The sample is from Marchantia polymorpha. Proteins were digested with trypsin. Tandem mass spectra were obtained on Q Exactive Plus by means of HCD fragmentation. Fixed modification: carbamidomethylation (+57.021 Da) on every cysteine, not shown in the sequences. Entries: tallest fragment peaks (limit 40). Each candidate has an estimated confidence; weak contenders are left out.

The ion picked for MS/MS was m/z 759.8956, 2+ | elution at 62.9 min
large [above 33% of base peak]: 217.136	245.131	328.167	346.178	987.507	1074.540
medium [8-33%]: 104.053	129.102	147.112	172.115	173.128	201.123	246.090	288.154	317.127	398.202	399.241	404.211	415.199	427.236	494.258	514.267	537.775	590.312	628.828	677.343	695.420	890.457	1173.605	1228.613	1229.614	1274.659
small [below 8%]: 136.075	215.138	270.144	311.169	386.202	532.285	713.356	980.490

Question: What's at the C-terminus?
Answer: It is lysine (K).

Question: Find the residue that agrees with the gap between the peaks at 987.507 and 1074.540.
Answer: Observed 87.033, residue mass 87.032, matched to serine (S).

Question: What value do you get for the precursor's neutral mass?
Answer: That works out to 1517.777 Da: (m/z − 1.00728) × 2.

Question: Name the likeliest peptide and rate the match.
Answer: MLTVSPNVSSVEQK - 99%

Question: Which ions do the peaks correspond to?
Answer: 147.11: y1, 404.21: y3, 590.31: y5, 677.34: y6, 890.46: y8, 987.51: y9, 494.26: y9++, 1074.54: y10, 537.78: y10++, 1173.61: y11, 1274.66: y12, 245.13: b2, 346.18: b3, 129.10: y1-H2O, 386.20: y3-H2O, 628.83: y12-H2O++, 328.17: b3-H2O, 427.24: b4-H2O, 514.27: b5-H2O, 217.14: a2, 173.13: internal-TV-CO, 201.12: internal-TV, 215.14: internal-LT, 270.14: internal-TVS-H2O, 288.15: internal-TVS, 311.17: internal-PNV, 398.20: internal-VSPN, 104.05: M immonium

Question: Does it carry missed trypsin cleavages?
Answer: No missed sites.

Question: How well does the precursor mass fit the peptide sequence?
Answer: Compared with the calculated m/z (759.8952), the error amounts to +0.5 ppm.

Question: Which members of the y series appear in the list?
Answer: y1, y3, y5, y6, y8, y9, y10, y11 and y12.

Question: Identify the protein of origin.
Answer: CSN8/PSMD8/EIF3K domain-containing protein (AXG93_48s1030, A0A176VXY0), residues 181 to 194.